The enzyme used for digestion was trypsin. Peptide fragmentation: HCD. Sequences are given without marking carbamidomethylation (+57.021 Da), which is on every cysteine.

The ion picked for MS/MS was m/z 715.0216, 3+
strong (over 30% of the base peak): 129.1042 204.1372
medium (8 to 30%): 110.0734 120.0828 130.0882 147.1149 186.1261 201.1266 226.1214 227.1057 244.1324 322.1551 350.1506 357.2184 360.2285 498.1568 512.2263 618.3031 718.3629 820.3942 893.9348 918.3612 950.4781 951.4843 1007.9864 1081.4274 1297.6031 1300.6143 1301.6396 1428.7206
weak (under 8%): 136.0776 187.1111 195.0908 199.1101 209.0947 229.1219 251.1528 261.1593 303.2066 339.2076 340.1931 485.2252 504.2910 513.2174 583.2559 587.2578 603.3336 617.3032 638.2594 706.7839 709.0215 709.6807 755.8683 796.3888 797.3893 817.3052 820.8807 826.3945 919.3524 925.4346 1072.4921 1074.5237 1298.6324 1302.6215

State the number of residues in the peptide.
It contains 19 residues.

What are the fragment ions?
147.1149 -> y(1), 204.1372 -> y(2), 303.2066 -> y(3), 360.2285 -> y(4), 1297.6031 -> y(12), 755.8683 -> y(14)++, 820.3942 -> y(15)++, 893.9348 -> y(16)++, 950.4781 -> y(17)++, 1007.9864 -> y(18)++, 244.1324 -> b(2), 357.2184 -> b(3), 504.2910 -> b(4), 129.1042 -> y(1)-H2O, 130.0882 -> y(1)-NH3, 186.1261 -> y(2)-H2O, 187.1111 -> y(2)-NH3, 826.3945 -> y(8)-NH3, 226.1214 -> b(2)-H2O, 227.1057 -> b(2)-NH3, 339.2076 -> b(3)-H2O, 340.1931 -> b(3)-NH3, 709.0215 -> prec-H2O+++, 120.0828 -> F immonium

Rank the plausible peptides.
1) KDLFEGRPPMEQ[Deamidated]PPCGVGK	99%

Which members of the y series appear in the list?
y1, y2, y3, y4, y12, y14, y15, y16, y17 and y18.

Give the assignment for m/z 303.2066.
Ion: y(3). m/z: 303.2066. Corresponds to the last 3 residues (VGK), charge 1+.